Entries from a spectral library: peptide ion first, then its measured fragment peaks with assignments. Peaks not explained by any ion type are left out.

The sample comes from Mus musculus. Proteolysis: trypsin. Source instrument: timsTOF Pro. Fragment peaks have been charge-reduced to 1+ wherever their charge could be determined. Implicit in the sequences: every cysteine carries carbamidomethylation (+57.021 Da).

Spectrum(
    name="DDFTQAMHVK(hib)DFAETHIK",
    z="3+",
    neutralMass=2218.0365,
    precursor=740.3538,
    ions=[
    (378.129, 5, "b3"),
    (423.227, 4, "y7++"),
    (461.167, 8, "b4-H2O"),
    (479.177, 12, "b4"),
    (480.746, 5, "y8++"),
    (705.871, 9, "y11++"),
    (761.335, 3, "b12++"),
    (845.452, 10, "y7"),
    (912.460, 7, "y15-H2O++"),
    (960.480, 12, "y8"),
    (1174.604, 5, "y9"),
    (1541.775, 9, "y12"),
    (1612.819, 32, "y13"),
    (1723.858, 11, "y14-NH3"),
    (1740.874, 50, "y14"),
    (1841.923, 94, "y15"),
    (1988.988, 22, "y16"),
    (2219.045, 100, "p")
]
)
Confidence: good

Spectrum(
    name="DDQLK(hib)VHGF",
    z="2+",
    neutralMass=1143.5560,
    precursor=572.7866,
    ions=[
    (244.093, 4, "internal DQ"),
    (331.126, 4, "a3"),
    (359.120, 37, "b3"),
    (360.167, 7, "y3"),
    (457.759, 24, "y7++"),
    (459.236, 26, "y4"),
    (472.204, 24, "b4"),
    (515.274, 7, "y8++"),
    (669.302, 5, "b5-NH3"),
    (673.366, 95, "y5"),
    (686.335, 13, "b5"),
    (785.403, 8, "b6"),
    (786.449, 100, "y6"),
    (897.485, 11, "y7-NH3"),
    (914.505, 23, "y7")
]
)
Confidence: good